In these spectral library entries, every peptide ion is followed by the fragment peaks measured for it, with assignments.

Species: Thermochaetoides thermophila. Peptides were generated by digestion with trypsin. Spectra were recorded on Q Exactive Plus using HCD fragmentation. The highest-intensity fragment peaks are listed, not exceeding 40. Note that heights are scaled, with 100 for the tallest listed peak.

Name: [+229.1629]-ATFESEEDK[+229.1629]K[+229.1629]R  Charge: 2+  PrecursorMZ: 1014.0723
112.674  16.5%; 112.679  7.6%; 112.729  14.6%; 173.462  20.1%; 173.472  29.6%; 175.118  6.9% [y_1+]; 230.170  24.5% [cleaved tag]; 248.180  9.7%;
301.207  7.5% [b_1+]; 328.160  8.8%; 397.691  9.0%; 397.724  6.8%; 399.196  14.7%; 445.820  9.2%; 473.325  40.7%; 544.360  9.6%;
549.321  10.7% [b_3+]; 675.387  6.7% [y_7++]; 678.360  7.0% [b_4+]; 889.629  49.4% [y_3+]; 935.515  13.1%; 936.016  27.6%; 984.050  10.9%; 992.053  11.4%;
996.558  8.0%; 1000.072  11.1%; 1004.558  8.6%; 1004.668  7.5% [y_4+]; 1005.061  40.0% [p-H2O++]; 1005.561  100.0% [p-NH3++]; 1138.501  34.2% [b_8+]; 1275.043  6.9%;
1315.736  7.2%; 1349.765  11.3% [y_7+]; 1482.609  7.2%; 1797.955  7.2%; 1823.801  8.0%; 1852.998  7.6% [b_10+]; 1870.007  14.2%; 1931.072  12.7%
Assignment confidence: high, 99%

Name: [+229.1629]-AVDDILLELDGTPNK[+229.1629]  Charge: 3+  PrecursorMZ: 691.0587
215.139  4.6% [int. LE-CO]; 225.123  2.7% [int. LE-H2O]; 227.175  3.0% [int. IL]; 230.170  12.8% [cleaved tag]; 243.133  11.5% [int. LE]; 294.189  17.6% [y_3++]; 313.712  2.7%; 340.149  2.8%;
356.217  2.7% [int. LLE]; 365.239  2.7%; 372.209  3.2%; 376.275  20.8% [y_1+]; 428.752  10.2%; 485.294  4.8%; 489.359  6.9%; 490.318  16.4% [y_2+];
515.302  6.2% [b_3+]; 584.396  4.3%; 587.370  100.0% [y_3+]; 608.324  3.1%; 626.418  3.4%; 630.329  41.2% [b_4+]; 649.371  4.8%; 688.419  5.9% [y_4+];
715.419  2.7% [a_5+]; 727.431  5.6% [y_5-H2O+]; 728.424  2.7%; 743.413  71.1% [b_5+]; 745.438  20.4% [y_5+]; 807.906  3.4%; 828.505  3.7% [a_6+]; 842.456  6.9% [y_6-H2O+];
856.497  74.9% [b_6+]; 860.467  14.1% [y_6+]; 877.497  4.3%; 899.521  2.8%; 969.581  15.4% [b_7+]; 973.551  4.8% [y_7+]; 1085.583  4.3%; 1098.623  15.5% [b_8+]
Assignment confidence: high, 99%

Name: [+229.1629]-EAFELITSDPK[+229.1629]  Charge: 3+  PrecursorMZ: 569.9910
120.081  3.1% [imm F]; 161.092  1.4% [int. TS-CO]; 171.076  2.3% [int. TS-H2O]; 187.144  1.2% [int. IT-CO]; 189.087  1.6% [int. TS]; 197.128  1.6% [int. IT-H2O]; 215.139  3.1% [int. IT]; 230.170  5.2% [cleaved tag];
237.167  13.0% [y_2++]; 277.162  1.3%; 286.103  4.0% [int. TSD-H2O]; 294.680  1.7% [y_3++]; 304.113  2.0% [int. TSD]; 353.683  2.1%; 359.212  2.0% [b_1+]; 376.275  12.8% [y_1+];
407.780  1.8%; 410.225  1.6%; 430.249  5.1% [b_2+]; 464.322  1.9%; 472.325  4.2%; 473.327  100.0% [y_2+]; 489.359  1.3%; 517.291  4.2%;
520.864  1.3%; 577.317  9.6% [b_3+]; 588.354  8.0% [y_3+]; 603.402  2.2%; 675.386  9.8% [y_4+]; 678.365  3.6% [a_4+]; 698.370  2.4%; 705.358  2.8%;
706.360  64.4% [b_4+]; 776.434  14.2% [y_5+]; 791.450  5.1% [a_5+]; 818.443  3.2%; 819.444  65.9% [b_5+]; 889.517  1.3% [y_6+]; 904.535  1.4% [a_6+]; 932.529  10.2% [b_6+]
Assignment confidence: high, 99%

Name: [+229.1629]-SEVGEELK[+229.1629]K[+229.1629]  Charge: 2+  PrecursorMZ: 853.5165
155.125  9.0%; 156.122  4.3%; 172.434  4.0%; 173.149  6.4%; 173.465  13.6%; 230.169  30.6% [cleaved tag]; 248.180  5.2%; 317.201  8.3% [b_1+];
376.274  12.7% [y_1+]; 418.249  4.4% [a_2+]; 446.243  22.2% [b_2+]; 517.318  5.0% [a_3+]; 545.312  11.0% [b_3+]; 602.335  4.7% [b_4+]; 630.900  6.3% [y_7++]; 665.884  8.6% [b_8++];
674.888  5.4%; 731.375  9.3% [b_5+]; 733.530  8.5% [y_2+]; 767.446  6.5%; 775.457  6.0%; 775.959  13.6%; 776.459  27.7%; 844.014  5.3%;
844.514  28.9% [p-H2O++]; 846.614  11.9% [y_3+]; 860.419  12.2% [b_6+]; 973.501  7.3% [b_7+]; 975.655  10.2% [y_4+]; 1161.723  28.6% [y_6+]; 1260.790  13.0% [y_7+]; 1330.759  8.8% [b_8+];
1389.830  7.8% [y_8+]; 1476.864  14.3%; 1532.890  4.1%; 1533.891  8.2%; 1548.902  13.8%; 1549.903  23.2%; 1550.909  53.0%; 1551.909  100.0%
Assignment confidence: high, 99%